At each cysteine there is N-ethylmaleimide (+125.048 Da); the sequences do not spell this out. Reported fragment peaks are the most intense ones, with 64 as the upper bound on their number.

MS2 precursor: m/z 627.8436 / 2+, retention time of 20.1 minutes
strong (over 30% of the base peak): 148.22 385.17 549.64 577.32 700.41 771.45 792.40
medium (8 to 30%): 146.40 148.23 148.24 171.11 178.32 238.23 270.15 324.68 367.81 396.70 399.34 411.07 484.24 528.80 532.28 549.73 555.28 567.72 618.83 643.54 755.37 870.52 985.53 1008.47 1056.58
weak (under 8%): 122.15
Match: TPADVAPVNSRK
Assignment confidence: 0.99
Elemental formula: C53H91N17O18
Mass error: -0.1 ppm
Explained intensity: 48%
Backbone bonds with an ion: 6 of 11
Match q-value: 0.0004
Measured neutral mass: 1253.673 Da
Stretches of unproven order: P7-K12
Matched peaks:
ion	m/z
a2	171.11
b3	270.15
b4	385.17
b5	484.24
y10++	528.80
b6	555.28
y11++	577.32
parent-H2O++	618.83
y6	700.41
y7	771.45
y8	870.52
y9	985.53
y10	1056.58

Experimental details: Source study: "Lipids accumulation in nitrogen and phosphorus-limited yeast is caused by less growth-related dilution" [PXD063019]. The study covers Yarrowia lipolytica and Rhodotorula toruloides. Sample details: strain: IFO0880; material: cells; method: label-free data-dependent acquisition, Orbitrap Fusion Lumos. The sample was digested using trypsin. Acquired with HCD fragmentation.